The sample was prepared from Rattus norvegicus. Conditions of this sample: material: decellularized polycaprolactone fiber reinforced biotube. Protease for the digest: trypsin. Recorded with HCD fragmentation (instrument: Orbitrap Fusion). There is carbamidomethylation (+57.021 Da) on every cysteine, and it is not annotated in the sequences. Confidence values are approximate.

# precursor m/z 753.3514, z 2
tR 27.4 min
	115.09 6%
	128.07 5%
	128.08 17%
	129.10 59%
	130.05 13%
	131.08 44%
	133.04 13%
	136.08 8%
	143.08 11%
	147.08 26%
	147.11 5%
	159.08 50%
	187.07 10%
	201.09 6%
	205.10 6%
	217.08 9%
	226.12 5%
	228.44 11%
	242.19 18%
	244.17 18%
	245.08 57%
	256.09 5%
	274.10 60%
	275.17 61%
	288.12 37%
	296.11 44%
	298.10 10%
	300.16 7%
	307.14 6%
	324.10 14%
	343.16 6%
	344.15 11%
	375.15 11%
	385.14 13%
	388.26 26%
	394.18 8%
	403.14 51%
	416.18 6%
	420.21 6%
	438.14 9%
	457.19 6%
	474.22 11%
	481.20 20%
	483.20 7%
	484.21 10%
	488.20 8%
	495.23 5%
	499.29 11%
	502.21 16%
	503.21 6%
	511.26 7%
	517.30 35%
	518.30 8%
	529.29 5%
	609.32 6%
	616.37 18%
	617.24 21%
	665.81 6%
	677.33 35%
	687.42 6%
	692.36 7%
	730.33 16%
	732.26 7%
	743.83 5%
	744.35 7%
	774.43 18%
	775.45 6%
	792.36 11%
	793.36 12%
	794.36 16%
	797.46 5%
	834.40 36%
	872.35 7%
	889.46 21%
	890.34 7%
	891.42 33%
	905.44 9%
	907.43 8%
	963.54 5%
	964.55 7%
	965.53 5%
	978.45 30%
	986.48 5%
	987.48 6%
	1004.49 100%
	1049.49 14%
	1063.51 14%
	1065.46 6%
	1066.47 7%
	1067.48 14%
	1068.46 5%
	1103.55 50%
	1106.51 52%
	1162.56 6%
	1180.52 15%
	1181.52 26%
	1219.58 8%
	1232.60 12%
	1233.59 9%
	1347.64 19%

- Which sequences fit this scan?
  SADEVDDSAVELKQ
Estimated confidence: 99%

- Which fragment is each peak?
  * 147.08 = y1
* 275.17 = y2
* 388.26 = y3
* 517.30 = y4
* 616.37 = y5
* 774.43 = y7
* 889.46 = y8
* 1004.49 = y9
* 1103.55 = y10
* 1232.60 = y11
* 159.08 = b2
* 274.10 = b3
* 403.14 = b4
* 502.21 = b5
* 617.24 = b6
* 890.34 = b9
* 130.05 = y1-NH3
* 499.29 = y4-H2O
* 986.48 = y9-H2O
* 665.81 = y12-NH3 2+
* 256.09 = b3-H2O
* 385.14 = b4-H2O
* 484.21 = b5-H2O
* 131.08 = a2
* 375.15 = a4
* 474.22 = a5
* 744.35 = p-H2O 2+
* 187.07 = AD internal
* 217.08 = DE-CO internal
* 242.19 = LK internal
* 245.08 = DE internal
* 300.16 = AVE internal
* 344.15 = DEV internal

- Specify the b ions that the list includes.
  b2, b3, b4, b5, b6 and b9.